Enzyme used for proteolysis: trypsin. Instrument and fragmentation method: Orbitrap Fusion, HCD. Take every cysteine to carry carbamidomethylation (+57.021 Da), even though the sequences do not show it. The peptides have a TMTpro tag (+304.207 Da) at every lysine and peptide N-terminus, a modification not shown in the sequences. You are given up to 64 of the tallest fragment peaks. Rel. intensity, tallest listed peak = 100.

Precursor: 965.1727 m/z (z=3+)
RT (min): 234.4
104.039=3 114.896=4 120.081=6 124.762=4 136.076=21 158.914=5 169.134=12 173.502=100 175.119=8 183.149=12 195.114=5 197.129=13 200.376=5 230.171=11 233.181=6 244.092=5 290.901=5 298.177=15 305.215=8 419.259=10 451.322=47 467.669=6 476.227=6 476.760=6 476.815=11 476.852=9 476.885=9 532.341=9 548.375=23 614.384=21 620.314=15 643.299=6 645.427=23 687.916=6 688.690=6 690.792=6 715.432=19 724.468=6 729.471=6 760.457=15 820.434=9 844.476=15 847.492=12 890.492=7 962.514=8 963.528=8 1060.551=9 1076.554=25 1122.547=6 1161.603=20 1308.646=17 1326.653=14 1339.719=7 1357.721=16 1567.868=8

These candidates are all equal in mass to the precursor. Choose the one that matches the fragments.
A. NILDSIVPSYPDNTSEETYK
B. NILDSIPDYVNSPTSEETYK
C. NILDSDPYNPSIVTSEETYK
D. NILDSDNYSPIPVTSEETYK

D, NILDSDNYSPIPVTSEETYK. Series b and y, matched ions: 11 for A, 11 for B, 12 for C and 16 for D.

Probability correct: 0.99
Explained peaks: 136.076: immonium Y, 169.134: PV-CO internal, 197.129: PV internal, 298.177: SPI internal, 305.215: cleaved tag, 419.259: b1, 451.322: y1, 532.341: b2, 614.384: y2, 643.299: PVTSEE internal, 645.427: b3, 715.432: y3, 760.457: b4, 844.476: y4, 847.492: b5, 962.514: b6, 1060.551: y6, 1076.554: b7, 1161.603: y7, 1308.646: b9-H2O, 1326.653: b9, 1339.719: y9-H2O, 1357.721: y9, 1567.868: y11